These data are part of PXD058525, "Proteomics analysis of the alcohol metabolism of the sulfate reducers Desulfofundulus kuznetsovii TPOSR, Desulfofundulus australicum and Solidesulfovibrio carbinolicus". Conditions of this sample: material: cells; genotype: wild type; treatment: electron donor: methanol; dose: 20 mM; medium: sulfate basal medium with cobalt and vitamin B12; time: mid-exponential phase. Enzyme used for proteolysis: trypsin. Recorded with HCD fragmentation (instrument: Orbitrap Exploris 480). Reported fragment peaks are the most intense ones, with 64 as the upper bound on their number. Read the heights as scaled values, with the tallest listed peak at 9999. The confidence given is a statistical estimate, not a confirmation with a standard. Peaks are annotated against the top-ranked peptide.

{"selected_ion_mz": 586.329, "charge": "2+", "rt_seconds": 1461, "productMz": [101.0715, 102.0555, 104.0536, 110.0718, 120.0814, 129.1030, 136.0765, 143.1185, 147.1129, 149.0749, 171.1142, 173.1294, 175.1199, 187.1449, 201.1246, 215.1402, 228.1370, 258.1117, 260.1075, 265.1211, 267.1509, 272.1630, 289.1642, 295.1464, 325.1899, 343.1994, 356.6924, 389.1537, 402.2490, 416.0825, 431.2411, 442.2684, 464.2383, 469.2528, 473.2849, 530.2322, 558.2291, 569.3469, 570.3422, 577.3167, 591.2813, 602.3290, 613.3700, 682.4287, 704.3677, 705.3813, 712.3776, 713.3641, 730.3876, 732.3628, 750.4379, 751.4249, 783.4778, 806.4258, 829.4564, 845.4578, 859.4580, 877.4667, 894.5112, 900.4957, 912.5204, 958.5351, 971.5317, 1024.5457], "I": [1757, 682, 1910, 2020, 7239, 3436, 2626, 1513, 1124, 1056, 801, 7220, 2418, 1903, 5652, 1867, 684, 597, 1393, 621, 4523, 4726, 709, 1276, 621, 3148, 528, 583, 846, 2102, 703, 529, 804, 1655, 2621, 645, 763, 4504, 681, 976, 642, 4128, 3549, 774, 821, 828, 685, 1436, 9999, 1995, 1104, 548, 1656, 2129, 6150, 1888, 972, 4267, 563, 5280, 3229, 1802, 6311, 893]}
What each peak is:
* 101.0715 = imm Q
* 102.0555 = imm E
* 143.1185 = AV-CO internal
* 171.1142 = AV internal
* 173.1294 = a2
* 175.1199 = y1
* 201.1246 = b2
* 228.1370 = VQ internal
* 258.1117 = QE internal
* 272.1630 = b3
* 289.1642 = y2
* 325.1899 = b4-H2O
* 343.1994 = b4
* 356.6924 = y6-H2O(2+)
* 402.2490 = y3
* 442.2684 = b5
* 473.2849 = y4
* 602.3290 = y5
* 712.3776 = y6-H2O
* 713.3641 = y6-NH3
* 730.3876 = y6
* 829.4564 = y7
* 900.4957 = y8
* 971.5317 = y9
Likeliest peptide: SLAAVQEAINR 99%
PTMs: none | Calculated mass: 1170.6357 Da | Backbone bonds with an ion: 9 of 10 | Protein: histidine kinase (C3Y92_15545, A0A4P6HNC5)
Probable second peptide in the scan: MQETLPLSPR, charge 2, m/z 586.31; its peaks: b2 260.1075, b3 389.1537, y5 569.3469, y6 682.4287, y7 783.4778, y8 912.5204